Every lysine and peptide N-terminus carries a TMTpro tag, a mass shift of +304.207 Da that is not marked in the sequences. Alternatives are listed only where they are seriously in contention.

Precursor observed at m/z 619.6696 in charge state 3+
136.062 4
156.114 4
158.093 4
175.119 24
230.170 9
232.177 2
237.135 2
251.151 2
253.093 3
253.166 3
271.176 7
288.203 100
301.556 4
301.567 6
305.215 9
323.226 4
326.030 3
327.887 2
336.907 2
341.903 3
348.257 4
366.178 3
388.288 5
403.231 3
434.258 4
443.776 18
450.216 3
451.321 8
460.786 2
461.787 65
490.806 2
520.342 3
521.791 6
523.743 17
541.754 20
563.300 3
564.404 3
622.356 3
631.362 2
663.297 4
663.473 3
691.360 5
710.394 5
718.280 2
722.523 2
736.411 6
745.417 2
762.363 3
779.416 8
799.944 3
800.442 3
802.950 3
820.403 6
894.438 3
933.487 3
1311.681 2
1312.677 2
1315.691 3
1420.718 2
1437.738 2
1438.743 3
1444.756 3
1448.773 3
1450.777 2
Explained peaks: {"y1-NH3": 158.093, "y1": 175.119, "y2-NH3": 271.176, "y2": 288.203, "cleaved tag": 305.215, "internal HLD": 366.178, "y3": 403.231, "b3^2+": 490.806, "b6-H3PO4^2+": 622.356, "y6": 710.394, "b8-H3PO4^2+": 736.411, "y7-H3PO4": 779.416, "y8-H3PO4": 894.438, "b7-NH3": 1437.738, "b7-NH3 13C": 1438.743}
Peptide: KQDS(+79.97)GHLDLR (0.99)
Chemical formula: C64[13C]14H132N19[15N]4O26P | Matched intensity: 40% | Bonds covered: 5 of 9 | Protein match: N(6)-adenosine-methyltransferase catalytic subunit METTL3 (Mettl3, Q8C3P7) | Neutral mass: 1855.987 Da | Order not fixed by the main ion series: K1-D3, G5-L7

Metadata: Taxonomy: Mus musculus. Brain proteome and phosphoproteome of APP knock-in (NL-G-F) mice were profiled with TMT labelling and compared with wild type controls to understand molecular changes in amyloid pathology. Experimental condition: material: brain. The digestion used trypsin. Measured on Q Exactive HF (HCD).